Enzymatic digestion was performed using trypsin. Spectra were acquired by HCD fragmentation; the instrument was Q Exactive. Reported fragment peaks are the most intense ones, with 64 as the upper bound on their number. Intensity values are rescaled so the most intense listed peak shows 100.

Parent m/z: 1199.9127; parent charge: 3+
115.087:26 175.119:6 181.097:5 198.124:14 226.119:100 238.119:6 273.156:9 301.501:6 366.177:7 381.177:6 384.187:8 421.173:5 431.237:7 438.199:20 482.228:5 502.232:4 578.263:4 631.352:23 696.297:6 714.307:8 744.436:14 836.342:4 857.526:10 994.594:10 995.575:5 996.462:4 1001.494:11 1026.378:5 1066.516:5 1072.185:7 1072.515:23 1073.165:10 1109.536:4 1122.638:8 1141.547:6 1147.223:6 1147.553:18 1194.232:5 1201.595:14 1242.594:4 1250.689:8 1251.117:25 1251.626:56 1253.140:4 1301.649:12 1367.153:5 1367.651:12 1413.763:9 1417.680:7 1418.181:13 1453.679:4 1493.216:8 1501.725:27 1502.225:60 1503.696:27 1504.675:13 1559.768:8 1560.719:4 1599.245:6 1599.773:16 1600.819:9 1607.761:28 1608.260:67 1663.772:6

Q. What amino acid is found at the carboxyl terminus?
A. R, arginine.

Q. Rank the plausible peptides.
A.
- GTPQPDPATMTPQEQQQYWYQQHLLSLQQR (0.99)

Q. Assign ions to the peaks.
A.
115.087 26 unassigned
175.119 6 y1
181.097 5 unassigned
198.124 14 unassigned
226.119 100 unassigned
238.119 6 b3-H2O
273.156 9 unassigned
301.501 6 unassigned
366.177 7 b4-H2O
381.177 6 internal-PDPA
384.187 8 b4
421.173 5 unassigned
431.237 7 y3
438.199 20 internal-PQPD
482.228 5 internal-PDPAT
502.232 4 internal-PATMT
578.263 4 b6-H2O
631.352 23 y5
696.297 6 unassigned
714.307 8 unassigned
744.436 14 y6
836.342 4 unassigned
857.526 10 y7
994.594 10 y8
995.575 5 unassigned
996.462 4 b10
1001.494 11 y15-NH3^2
1026.378 5 unassigned
1066.516 5 unassigned
1072.185 7 unassigned
1072.515 23 unassigned
1073.165 10 unassigned
1109.536 4 unassigned
1122.638 8 y9
1141.547 6 unassigned
1147.223 6 y28^3
1147.553 18 y28^3 isotope
1194.232 5 prec-NH3^3
1201.595 14 unassigned
1242.594 4 y19-NH3^2
1250.689 8 y10
1251.117 25 y19^2
1251.626 56 y19^2 isotope
1253.140 4 unassigned
1301.649 12 y20^2
1367.153 5 y21^2
1367.651 12 y21^2 isotope
1413.763 9 y11
1417.680 7 y22^2
1418.181 13 y22^2 isotope
1453.679 4 unassigned
1493.216 8 y24-NH3^2
1501.725 27 y24^2
1502.225 60 y24^2 isotope
1503.696 27 unassigned
1504.675 13 unassigned
1559.768 8 unassigned
1560.719 4 unassigned
1599.245 6 y26-NH3^2
1599.773 16 unassigned
1600.819 9 unassigned
1607.761 28 y26^2
1608.260 67 y26^2 isotope
1663.772 6 unassigned